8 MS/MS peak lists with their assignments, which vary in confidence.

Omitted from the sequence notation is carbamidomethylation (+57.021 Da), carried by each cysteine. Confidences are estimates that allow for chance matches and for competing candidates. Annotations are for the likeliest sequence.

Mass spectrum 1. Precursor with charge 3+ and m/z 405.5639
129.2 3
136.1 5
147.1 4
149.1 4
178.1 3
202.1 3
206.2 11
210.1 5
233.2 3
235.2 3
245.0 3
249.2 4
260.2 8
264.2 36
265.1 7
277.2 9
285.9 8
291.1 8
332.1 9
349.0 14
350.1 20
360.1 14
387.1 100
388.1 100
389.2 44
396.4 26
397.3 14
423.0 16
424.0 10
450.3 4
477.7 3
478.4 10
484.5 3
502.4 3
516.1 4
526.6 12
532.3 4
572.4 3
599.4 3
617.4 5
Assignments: y1-H2O 129.2, imm. Y 136.1, y1 147.1, y2 260.2, b8 2+ 478.4, y4 502.4, y9 2+ 572.4, y5 617.4
Best match: ALHLYDEILK
Reliability: good, 90%
Competing matches: -
Precursor mass error: -0.7 ppm
Matched intensity: 7%
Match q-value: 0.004
Organism: Saccharomyces cerevisiae

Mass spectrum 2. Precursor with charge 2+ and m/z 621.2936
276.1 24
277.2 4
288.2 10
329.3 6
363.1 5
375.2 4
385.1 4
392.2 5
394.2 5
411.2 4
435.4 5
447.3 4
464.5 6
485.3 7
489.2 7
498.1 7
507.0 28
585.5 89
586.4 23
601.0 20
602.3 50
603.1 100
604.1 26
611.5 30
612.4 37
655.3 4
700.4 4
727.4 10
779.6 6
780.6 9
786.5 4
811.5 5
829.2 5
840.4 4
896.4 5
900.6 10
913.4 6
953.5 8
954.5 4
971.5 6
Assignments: b3 329.3, y3 363.1, y5-H2O 489.2, b4-NH3 498.1, y5 507.0, precursor-H2O 2+ 612.4, y7 727.4, y8-NH3 896.4, y8 913.4
Best match: QSIWGYSGDTK
Reliability: good, 90%
Competing matches: -
Precursor mass error: +0.2 ppm
Matched intensity: 19%
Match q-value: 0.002
Organism: Saccharomyces cerevisiae

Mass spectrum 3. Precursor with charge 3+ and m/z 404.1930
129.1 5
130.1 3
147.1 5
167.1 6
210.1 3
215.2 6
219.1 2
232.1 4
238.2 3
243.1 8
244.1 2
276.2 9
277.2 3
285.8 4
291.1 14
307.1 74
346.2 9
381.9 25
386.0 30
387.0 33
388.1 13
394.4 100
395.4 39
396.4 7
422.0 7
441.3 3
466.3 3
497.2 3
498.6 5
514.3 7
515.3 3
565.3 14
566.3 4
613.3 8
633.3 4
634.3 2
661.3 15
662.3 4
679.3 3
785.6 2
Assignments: -
Best match: no confident match

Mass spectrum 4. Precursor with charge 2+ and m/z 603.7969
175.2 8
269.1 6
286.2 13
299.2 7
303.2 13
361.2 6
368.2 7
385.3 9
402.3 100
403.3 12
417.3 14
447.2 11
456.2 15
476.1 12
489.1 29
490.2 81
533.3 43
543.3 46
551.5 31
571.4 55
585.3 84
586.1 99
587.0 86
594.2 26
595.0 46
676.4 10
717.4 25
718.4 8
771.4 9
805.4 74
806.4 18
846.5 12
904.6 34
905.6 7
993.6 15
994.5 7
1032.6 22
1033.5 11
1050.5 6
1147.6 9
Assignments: -
Best match: unassigned

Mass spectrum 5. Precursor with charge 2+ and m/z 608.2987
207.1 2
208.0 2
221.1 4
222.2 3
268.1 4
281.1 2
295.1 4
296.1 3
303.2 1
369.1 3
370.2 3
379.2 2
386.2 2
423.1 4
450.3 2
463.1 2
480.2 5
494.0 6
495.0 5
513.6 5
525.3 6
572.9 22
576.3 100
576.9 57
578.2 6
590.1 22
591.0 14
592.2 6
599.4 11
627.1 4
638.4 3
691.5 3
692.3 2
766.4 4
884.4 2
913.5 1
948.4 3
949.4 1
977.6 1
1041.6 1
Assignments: b2 268.1, y2 303.2, b3-NH3 379.2, y3 450.3, b4 525.3, y4 578.2, precursor-H2O 2+ 599.4, b5 638.4, y5 691.5, y5 iso1 692.3, b6 766.4, b7 913.5, y7 948.4, y7 iso1 949.4
Best match: [Gln->pyro-Glu]-QRQELQM[Oxidation]QR
Reliability: good, 90%
Competing matches: -
Precursor mass error: +0.2 ppm
Matched intensity: 15%
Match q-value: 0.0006
Organism: Saccharomyces cerevisiae

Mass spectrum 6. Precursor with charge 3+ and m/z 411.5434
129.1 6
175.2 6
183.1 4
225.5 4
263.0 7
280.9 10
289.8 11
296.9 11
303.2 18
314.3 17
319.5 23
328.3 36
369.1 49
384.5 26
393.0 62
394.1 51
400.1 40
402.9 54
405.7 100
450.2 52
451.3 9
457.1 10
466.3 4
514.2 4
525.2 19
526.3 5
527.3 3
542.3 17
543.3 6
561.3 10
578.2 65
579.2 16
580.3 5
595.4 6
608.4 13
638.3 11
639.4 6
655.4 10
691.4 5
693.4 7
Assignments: y1 175.2, y3 2+ 225.5, y4 2+ 289.8, y2 303.2, b5 2+ 328.3, y8 3+ 369.1, precursor-H2O 3+ 405.7, y3 450.2, y3 iso1 451.3, b4-NH3 525.2, b4-NH3 iso1 526.3, b4 542.3, b4 iso1 543.3, y4-NH3 561.3, y4 578.2, y4 iso1 579.2, b5-NH3 638.3, b5-NH3 iso1 639.4, b5 655.4, y5 691.4
Best match: QRQELQM[Oxidation]QR
Reliability: firm, 99%
Competing matches: -
Precursor mass error: -0.6 ppm
Matched intensity: 56%
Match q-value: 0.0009
Organism: Saccharomyces cerevisiae

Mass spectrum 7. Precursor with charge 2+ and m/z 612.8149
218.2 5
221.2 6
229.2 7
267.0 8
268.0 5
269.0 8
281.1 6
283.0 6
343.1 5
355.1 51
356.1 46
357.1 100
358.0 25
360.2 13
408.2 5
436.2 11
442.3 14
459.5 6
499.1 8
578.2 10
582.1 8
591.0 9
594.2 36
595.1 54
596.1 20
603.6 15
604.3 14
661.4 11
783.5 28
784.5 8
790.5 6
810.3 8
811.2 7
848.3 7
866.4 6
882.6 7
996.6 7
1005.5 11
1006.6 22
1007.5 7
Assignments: b2 229.2, b3 343.1, y4 436.2, b4 442.3, y9 2+ 499.1, y7 783.5, y7 iso1 784.5, y8 882.6, y9 996.6
Best match: NNNVSFLTTSK
Reliability: tentative, 50%
Competing matches: -

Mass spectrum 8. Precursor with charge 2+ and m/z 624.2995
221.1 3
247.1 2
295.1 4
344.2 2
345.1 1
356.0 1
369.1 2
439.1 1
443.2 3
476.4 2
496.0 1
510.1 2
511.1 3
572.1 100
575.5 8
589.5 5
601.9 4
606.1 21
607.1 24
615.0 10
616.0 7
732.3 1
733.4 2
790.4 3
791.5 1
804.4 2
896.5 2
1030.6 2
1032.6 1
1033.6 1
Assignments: -
Best match: unassigned

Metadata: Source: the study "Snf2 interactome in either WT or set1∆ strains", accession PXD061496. Biological source: Saccharomyces cerevisiae. Enzyme: trypsin. The experiment used Orbitrap Fusion as its mass spectrometer. Low-resolution MS/MS; allow 0.5 m/z on fragment masses.